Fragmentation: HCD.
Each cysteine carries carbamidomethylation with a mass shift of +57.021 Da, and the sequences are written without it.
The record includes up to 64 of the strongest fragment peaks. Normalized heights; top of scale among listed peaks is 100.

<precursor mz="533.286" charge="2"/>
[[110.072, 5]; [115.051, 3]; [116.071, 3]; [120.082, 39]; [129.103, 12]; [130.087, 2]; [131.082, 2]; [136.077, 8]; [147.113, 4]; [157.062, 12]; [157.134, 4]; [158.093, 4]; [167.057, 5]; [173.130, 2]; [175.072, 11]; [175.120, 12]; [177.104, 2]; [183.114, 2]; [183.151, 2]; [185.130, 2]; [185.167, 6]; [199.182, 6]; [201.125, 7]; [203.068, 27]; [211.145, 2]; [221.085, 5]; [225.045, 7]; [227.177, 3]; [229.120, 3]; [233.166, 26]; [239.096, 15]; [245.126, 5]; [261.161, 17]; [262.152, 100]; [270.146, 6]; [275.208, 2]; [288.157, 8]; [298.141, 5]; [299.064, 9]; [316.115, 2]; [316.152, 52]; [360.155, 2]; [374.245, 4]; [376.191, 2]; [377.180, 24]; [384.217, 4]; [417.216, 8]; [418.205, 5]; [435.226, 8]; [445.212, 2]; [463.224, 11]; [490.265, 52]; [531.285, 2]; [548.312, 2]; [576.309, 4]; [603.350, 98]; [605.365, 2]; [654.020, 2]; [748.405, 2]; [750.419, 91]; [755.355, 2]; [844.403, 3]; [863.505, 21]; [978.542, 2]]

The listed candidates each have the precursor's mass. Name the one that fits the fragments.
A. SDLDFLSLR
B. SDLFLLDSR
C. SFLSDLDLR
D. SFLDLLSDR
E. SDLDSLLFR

Which one? B, SDLFLLDSR. Counting the matched b and y ions gives 6 for A, 11 for B, 3 for C, 7 for D and 6 for E.

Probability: 99%
Peak annotations: y1 175.12 | y2 262.15 | y3 377.18 | y4 490.27 | y5 603.35 | y6 750.42 | y7 863.51 | b2 203.07 | b3 316.15 | b4 463.22 | b5 576.31 | y1-NH3 158.09 | y2-NH3 245.13 | y3-NH3 360.16 | b3-H2O 298.14 | b4-H2O 445.21 | a2 175.07 | a3 288.16 | a4 435.23 | a5 548.31 | int LL-CO 199.18 | int DL-CO 201.13 | int LL 227.18 | int DL 229.12 | int LF-CO 233.17 | int LF 261.16 | int LFL 374.25 | int DLF 376.19 | imm(F) 120.08